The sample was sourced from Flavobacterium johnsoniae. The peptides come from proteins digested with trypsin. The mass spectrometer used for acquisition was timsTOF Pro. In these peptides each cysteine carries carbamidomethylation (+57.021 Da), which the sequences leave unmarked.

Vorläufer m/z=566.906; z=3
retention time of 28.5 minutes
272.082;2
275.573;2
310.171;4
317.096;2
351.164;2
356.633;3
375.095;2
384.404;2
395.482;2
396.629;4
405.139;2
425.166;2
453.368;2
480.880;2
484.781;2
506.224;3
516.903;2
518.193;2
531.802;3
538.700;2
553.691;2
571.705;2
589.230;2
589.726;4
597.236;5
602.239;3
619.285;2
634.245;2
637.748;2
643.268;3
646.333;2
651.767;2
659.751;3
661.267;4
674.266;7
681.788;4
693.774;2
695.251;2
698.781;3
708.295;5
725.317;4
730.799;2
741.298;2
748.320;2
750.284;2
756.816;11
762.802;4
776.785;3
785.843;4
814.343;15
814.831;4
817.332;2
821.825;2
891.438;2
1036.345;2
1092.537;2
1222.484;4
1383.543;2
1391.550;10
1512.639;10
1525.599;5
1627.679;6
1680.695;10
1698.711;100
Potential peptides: none found